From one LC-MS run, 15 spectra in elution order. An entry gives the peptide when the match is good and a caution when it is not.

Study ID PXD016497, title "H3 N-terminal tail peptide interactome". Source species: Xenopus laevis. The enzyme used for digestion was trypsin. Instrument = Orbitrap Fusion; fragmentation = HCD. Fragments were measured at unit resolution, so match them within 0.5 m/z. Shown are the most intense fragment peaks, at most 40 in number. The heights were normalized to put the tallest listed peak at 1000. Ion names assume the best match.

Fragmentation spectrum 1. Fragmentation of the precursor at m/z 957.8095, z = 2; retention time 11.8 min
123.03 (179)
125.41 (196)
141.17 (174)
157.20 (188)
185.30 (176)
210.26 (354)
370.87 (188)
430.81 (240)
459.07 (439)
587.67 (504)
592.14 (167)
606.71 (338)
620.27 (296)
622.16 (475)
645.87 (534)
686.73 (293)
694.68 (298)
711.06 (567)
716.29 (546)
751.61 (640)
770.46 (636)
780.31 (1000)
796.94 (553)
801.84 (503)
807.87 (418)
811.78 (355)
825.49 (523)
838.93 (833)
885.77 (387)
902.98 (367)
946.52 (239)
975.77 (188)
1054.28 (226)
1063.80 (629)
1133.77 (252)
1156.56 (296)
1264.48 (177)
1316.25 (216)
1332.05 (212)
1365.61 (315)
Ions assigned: none
Proposed peptide: none found

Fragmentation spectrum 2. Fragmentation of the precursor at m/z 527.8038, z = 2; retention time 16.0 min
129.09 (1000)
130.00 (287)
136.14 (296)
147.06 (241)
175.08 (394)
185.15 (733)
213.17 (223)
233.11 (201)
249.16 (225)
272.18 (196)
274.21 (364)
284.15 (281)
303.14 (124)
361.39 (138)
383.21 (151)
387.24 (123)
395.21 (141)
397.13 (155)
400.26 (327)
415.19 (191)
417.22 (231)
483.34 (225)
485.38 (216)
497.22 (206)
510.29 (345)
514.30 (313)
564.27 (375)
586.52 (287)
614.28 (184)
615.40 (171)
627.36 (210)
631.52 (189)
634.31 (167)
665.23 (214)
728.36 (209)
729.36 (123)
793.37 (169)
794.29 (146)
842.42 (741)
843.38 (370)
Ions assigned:
ion	m/z
y(1) +R	175.08
y(3) +GA	303.14
y(4) +P	400.26
y(5) +N	514.30
y(6) +I	627.36
y(7) +T	728.36
y(8) +N	842.42
b(2) +LV	213.17
y(4)-NH3	383.21
y(5)-NH3	497.22
a(2)	185.15
y(7) iso1	729.36
y(8) iso1	843.38
Proposed peptide: LVNTINPGAR
Estimated probability: 99%
Precursor error: -0.0 ppm
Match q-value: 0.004

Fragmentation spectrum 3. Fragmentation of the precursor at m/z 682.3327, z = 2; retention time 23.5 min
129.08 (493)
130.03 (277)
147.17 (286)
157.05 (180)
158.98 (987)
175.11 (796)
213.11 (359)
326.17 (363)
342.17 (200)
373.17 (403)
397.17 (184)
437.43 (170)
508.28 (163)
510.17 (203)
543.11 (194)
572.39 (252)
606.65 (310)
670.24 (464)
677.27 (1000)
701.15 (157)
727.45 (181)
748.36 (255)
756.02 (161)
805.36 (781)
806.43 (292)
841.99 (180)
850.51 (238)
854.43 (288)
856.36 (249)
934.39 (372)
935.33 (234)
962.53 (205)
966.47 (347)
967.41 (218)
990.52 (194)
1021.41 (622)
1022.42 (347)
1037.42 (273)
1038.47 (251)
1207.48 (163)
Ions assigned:
ion	m/z
y(1) +R	175.11
y(7)	748.36
y(8) +G	805.36
y(9) +E	934.39
y(10) +S	1021.41
y(11) +W	1207.48
b(2) +GV	157.05
a(2)	129.08
immonium W	158.98
y(8) iso1	806.43
y(9) iso1	935.33
y(10) iso1	1022.42
Proposed peptide: GVWSEGTGSQTVR
Estimated probability: 95%
Precursor error: -1.4 ppm
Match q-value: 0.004

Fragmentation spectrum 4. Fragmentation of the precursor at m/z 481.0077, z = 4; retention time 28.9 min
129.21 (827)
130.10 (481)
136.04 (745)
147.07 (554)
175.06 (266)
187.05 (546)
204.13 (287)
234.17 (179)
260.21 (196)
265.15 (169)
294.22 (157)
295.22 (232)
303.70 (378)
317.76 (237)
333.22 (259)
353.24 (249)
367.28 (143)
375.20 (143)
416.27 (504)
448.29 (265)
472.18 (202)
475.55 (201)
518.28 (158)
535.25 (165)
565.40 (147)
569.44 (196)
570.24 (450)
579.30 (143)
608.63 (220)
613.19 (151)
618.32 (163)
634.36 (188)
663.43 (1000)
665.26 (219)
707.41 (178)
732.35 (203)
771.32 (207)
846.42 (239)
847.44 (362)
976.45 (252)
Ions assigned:
ion	m/z
y(1) +K	147.07
y(2) +G	204.13
y(4) +PD	416.27
y(7) +AFH	771.32
y(16)++	847.44
y(16)+++	565.40
b(5)	569.44
b(9)++	475.55
b(9)+++	317.76
y(1)-H2O	129.21
y(2)-NH3	187.05
y(5)-H2O or b(15)+++	535.25
Proposed peptide: VKGHFGPINSLAFHPDGK
Estimated probability: 95%
Precursor error: +0.6 ppm
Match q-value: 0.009

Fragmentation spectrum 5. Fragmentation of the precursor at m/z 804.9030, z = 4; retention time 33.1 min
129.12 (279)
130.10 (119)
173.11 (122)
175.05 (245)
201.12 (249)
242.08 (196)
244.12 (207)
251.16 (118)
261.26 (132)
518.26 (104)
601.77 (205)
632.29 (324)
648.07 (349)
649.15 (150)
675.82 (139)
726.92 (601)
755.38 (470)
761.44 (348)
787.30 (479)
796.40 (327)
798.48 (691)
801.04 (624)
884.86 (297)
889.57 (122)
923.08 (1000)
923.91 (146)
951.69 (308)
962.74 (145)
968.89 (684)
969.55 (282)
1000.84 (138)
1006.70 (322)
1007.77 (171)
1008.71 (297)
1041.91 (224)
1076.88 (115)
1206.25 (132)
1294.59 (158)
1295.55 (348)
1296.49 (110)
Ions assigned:
ion	m/z
y(1) +R	175.05
y(4) +ELT	518.26
y(5) +N	632.29
y(15)++	951.69
y(17)++ +HI	1076.88
y(18)+++ +E	761.44
y(21)+++ +LQE	884.86
y(22)+++ +D	923.08
y(23)+++ +H	968.89
b(2) +AE	201.12
b(10)++	601.77
b(13)++ +IKE	787.30
a(2)	173.11
Proposed peptide: AEIHDLQEEHIKERQELEQTQNELTR
Estimated probability: 90%
Precursor error: +0.7 ppm
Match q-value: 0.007

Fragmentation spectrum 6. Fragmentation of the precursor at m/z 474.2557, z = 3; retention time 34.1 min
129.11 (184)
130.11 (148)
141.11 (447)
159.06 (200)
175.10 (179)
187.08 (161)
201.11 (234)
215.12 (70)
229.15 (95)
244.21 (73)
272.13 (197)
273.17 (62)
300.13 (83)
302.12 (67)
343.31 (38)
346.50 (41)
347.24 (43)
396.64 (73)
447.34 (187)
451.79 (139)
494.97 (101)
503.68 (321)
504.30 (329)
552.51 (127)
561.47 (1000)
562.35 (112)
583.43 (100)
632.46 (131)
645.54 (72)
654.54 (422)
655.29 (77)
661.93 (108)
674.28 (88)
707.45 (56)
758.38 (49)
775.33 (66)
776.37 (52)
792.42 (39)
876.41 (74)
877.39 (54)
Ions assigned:
ion	m/z
y(1) +R	175.10
y(6)++	346.50
y(7) +T	792.42
y(7)++	396.64
y(8)++ +T	447.34
y(9)++ +L	503.68
y(10)++ +D	561.47
y(11)++ +W	654.54
b(2) +LW	300.13
y(6)-NH3	674.28
y(7)-NH3	775.33
y(8)-NH3	876.41
y(10)-H2O++	552.51
y(11)-H2O++	645.54
a(2)	272.13
y(9)-H2O++ or b(9)++	494.97
immonium W	159.06
y(8)-NH3 iso1	877.39
Proposed peptide: LWDLTTGTTTRR
Estimated probability: 98%
Precursor error: -1.2 ppm
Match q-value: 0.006

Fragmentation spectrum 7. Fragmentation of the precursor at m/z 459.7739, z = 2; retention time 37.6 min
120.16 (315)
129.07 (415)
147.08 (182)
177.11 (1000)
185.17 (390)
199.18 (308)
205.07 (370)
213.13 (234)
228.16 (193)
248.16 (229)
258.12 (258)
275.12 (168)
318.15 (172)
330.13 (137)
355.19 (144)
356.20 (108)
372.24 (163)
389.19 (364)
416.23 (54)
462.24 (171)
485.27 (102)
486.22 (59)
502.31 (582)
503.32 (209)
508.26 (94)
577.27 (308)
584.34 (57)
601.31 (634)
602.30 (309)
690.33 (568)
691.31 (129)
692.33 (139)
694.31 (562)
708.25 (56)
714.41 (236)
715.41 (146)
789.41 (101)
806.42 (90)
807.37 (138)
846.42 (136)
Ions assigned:
ion	m/z
y(1) +K	147.08
y(2) +Q	275.12
y(3) +N	389.19
y(4) +L	502.31
y(5) +V	601.31
y(6) +I	714.41
b(2) +GF	205.07
b(3) +I	318.15
y(1)-H2O	129.07
y(2)-NH3	258.12
y(3)-NH3	372.24
y(4)-NH3	485.27
y(5)-NH3	584.34
a(2)	177.11
immonium F	120.16
y(4) iso1	503.32
y(5) iso1	602.30
Proposed peptide: GFIVLNQK
Estimated probability: 50%
Not ruled out: GFIVINQK (confidence 50%)
Mass alone cannot separate the I and L versions.

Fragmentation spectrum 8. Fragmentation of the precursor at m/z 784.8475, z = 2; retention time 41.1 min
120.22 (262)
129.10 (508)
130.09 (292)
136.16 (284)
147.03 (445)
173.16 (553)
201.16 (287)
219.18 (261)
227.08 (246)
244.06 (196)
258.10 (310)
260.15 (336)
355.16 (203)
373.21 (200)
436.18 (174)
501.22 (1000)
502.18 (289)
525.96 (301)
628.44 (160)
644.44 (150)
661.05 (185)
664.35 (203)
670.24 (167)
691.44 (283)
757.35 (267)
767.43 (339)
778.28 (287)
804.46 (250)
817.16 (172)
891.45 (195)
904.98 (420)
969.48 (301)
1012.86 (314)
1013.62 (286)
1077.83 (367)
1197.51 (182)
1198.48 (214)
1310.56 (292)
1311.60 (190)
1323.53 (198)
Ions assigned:
ion	m/z
y(1) +K	147.03
y(4) +PEQ	501.22
y(5) +Y	664.35
y(6) +N	778.28
y(7) +L	891.45
b(2) +GD	173.16
y(1)-H2O	129.10
y(2)-NH3	258.10
b(6)-NH3	661.05
immonium Y	136.16
y(4) iso1	502.18
Proposed peptide: GDFDENLNYPEQK
Estimated probability: 98%
Precursor error: +0.9 ppm
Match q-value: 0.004

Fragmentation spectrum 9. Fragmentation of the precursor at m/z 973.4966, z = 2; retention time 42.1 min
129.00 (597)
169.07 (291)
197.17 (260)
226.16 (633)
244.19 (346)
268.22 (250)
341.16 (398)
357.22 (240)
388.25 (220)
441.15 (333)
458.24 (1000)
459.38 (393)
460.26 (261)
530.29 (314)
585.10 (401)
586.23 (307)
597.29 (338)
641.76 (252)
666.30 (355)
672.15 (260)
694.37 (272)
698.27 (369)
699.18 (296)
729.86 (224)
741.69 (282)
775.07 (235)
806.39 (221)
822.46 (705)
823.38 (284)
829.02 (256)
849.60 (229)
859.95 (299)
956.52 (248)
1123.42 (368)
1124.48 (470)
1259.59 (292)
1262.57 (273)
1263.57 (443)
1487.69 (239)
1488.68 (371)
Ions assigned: none
Proposed peptide: unassigned

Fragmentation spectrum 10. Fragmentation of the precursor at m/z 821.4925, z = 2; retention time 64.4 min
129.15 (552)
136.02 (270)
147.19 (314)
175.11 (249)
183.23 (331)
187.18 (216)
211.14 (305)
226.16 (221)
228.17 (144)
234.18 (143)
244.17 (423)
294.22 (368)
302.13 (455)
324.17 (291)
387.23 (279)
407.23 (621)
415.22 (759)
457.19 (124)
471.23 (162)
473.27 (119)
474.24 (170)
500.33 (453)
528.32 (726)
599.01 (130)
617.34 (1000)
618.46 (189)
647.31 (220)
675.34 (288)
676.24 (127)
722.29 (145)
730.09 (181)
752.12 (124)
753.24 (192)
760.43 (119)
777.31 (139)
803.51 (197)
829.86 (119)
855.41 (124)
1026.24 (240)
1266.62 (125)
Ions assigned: none
Proposed peptide: none found

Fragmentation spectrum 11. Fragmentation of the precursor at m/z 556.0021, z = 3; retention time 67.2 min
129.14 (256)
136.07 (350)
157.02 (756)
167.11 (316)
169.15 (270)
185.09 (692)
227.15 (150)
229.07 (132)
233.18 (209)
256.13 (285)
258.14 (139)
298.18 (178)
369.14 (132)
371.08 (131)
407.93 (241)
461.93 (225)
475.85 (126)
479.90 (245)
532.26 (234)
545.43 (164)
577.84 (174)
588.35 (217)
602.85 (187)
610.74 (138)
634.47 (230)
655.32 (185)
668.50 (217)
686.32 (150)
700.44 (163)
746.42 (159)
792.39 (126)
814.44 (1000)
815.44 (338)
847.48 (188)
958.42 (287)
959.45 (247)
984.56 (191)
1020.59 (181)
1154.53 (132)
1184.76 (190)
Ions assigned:
ion	m/z
y(5)	588.35
y(7) +PE	814.44
y(7)++	407.93
y(9) +GI	984.56
y(11) +AE	1184.76
y(15)+++	532.26
b(2) +AI	185.09
b(3) +A	256.13
b(4) +I	369.14
y(6)-NH3	700.44
b(2)-H2O	167.11
a(2)	157.02
y(7) iso1	815.44
Proposed peptide: AIAIIAEGIPEALTRK
Estimated probability: 90%
Precursor error: +1.2 ppm
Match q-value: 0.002

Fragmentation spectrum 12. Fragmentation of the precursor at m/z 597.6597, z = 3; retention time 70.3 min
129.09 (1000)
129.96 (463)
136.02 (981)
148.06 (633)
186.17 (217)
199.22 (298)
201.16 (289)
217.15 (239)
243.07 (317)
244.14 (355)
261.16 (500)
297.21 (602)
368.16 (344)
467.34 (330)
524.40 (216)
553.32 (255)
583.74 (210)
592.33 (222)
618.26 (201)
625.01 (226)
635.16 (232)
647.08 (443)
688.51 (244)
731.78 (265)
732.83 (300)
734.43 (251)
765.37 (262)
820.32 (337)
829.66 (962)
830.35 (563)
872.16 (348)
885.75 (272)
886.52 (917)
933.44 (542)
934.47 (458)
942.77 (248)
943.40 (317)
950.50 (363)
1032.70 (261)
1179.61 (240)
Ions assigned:
ion	m/z
y(5)	618.26
y(7) +DS	820.32
y(8) +I	933.44
y(8)++	467.34
y(9) +V	1032.70
y(10) +F	1179.61
y(11)++ +I	647.08
b(13)++	688.51
b(3)-H2O	297.21
b(4)-H2O	368.16
Proposed peptide: EGQAIIFVIDSSDKLR
Estimated probability: 90%
Precursor error: -0.1 ppm
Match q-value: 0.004

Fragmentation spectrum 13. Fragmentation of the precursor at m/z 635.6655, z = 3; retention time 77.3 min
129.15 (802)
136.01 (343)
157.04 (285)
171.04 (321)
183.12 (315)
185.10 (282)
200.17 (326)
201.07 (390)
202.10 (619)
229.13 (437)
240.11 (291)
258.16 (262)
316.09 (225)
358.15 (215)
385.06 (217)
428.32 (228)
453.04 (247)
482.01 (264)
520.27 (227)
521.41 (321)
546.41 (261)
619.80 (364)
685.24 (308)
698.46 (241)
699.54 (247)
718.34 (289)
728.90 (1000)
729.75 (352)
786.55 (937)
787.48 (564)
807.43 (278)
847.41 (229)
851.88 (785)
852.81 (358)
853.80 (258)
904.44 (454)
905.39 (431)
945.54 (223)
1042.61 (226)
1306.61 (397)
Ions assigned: none
Proposed peptide: unidentified

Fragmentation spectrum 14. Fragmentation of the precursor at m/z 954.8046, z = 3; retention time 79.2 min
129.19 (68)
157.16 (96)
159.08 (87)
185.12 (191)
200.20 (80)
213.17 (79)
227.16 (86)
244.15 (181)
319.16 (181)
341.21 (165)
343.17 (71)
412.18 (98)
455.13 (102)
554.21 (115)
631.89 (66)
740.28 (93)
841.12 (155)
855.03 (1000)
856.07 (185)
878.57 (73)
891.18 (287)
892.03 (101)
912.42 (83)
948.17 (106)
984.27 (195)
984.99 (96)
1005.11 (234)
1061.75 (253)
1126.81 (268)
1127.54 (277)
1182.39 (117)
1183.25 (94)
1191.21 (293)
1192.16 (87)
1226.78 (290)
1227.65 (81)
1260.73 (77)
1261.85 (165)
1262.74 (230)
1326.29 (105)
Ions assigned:
ion	m/z
y(2) +PK	244.15
y(15)++	891.18
y(16)++ +W	984.27
y(21)++	1260.73
y(21)+++	841.12
b(2) +AL	185.12
b(4) +GT	343.17
b(6) +PN	554.21
y(1)-H2O	129.19
y(2)-NH3	227.16
b(9)-H2O	878.57
a(2)	157.16
a(5)	412.18
b(20)-NH3++ or b(20)-H2O++	1127.54
immonium W	159.08
Proposed peptide: ALGTPNNEVWPEVESLQDYKNSFPK
Estimated probability: 90%
Precursor error: +1.7 ppm
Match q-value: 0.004

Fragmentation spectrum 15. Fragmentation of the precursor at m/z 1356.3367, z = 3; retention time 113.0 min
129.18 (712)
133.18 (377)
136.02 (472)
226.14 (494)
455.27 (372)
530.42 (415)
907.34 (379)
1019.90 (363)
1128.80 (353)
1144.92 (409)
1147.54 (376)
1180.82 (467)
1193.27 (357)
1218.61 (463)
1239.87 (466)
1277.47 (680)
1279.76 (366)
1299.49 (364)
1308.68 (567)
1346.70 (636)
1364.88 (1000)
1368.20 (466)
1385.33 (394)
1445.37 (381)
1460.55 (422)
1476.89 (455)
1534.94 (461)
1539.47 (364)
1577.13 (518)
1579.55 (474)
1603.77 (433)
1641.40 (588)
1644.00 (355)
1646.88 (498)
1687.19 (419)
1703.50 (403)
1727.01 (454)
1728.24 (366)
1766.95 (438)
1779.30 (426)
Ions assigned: none
Proposed peptide: unassigned